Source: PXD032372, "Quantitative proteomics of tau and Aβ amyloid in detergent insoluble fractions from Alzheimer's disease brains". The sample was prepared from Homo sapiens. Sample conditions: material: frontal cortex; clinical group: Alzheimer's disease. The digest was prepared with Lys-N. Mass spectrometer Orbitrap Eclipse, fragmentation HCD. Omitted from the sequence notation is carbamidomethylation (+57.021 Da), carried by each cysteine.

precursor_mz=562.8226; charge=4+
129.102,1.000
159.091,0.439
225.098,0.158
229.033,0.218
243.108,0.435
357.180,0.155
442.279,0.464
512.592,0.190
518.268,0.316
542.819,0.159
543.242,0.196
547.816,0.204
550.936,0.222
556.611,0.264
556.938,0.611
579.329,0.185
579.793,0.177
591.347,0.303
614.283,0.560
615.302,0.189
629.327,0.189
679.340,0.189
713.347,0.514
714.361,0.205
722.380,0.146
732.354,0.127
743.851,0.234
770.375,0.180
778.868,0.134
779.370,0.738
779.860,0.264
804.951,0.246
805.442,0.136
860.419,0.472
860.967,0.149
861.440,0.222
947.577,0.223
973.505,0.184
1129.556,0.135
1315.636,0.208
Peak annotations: y4 442.28; y5 +H 579.33; y9 947.58; y10++ +H 542.82; y11++ +P 591.35; y15++ 804.95
Top hit: KNAVVQGLEQPHGLVVHPLRG (probable, 90%)
PTMs: none; Mass error: +0.6 ppm; Explained intensity: 14%; Backbone bonds with an ion: 6 of 20; Neutral mass: 2247.261 Da
Likely interfering peptide: KLM(ox)DEVAGIVAARHC/3 at m/z 562.62, with y4 543.24; y5 614.28; y6 713.35; b6 732.35; b8 860.42; b9 973.51